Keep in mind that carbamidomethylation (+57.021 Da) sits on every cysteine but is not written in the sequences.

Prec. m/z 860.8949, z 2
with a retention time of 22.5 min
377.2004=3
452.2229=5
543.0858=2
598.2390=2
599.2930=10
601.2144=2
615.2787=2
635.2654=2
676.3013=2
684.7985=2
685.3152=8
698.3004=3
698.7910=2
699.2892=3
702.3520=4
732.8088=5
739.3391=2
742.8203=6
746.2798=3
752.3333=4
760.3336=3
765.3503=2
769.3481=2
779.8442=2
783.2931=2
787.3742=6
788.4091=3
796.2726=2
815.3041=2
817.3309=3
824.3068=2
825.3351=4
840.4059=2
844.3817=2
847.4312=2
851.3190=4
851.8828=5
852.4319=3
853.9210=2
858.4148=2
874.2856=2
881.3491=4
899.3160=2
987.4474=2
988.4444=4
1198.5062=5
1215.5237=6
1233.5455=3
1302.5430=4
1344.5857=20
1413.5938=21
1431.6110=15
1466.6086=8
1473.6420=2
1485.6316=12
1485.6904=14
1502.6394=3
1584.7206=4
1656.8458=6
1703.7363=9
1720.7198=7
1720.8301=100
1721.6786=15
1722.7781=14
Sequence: HSQVFSTAEDNQSAVT
Conf.: very high, 99%
Modifications: none
Molecular formula: C71H109N21O29
Error: +3.0 ppm
Share of listed intensity explained: 30%
Species: Escherichia coli
Peptide ends: one end was not made by the enzyme
Order not shown by the fragments: H1-V4, S6-T7, D10-Q12, V15-T16
Annotation: 377.2004 -> y4, 452.2229 -> b4, 599.2930 -> b5, 742.8203 -> b14-H2O++, 769.3481 -> b7-H2O, 787.3742 -> b7, 840.4059 -> b8-H2O, 851.8828 -> precursor-H2O++, 858.4148 -> b8, 987.4474 -> b9, 1198.5062 -> b11-H2O, 1344.5857 -> b12, 1413.5938 -> b13-H2O, 1431.6110 -> b13, 1485.6316 -> b14-NH3, 1502.6394 -> b14, 1584.7206 -> b15-NH3

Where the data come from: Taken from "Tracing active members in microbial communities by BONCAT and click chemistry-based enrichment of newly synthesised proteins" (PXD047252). The study covers Saccharomyces cerevisiae and Escherichia coli str. K-12 substr. W3110. Conditions of this sample: extract: newly synthesised protein eluate (amino acid-blocked streptavidin beads). Cleavage enzyme: trypsin. Instrument: Bruker Daltonics timsTOF series.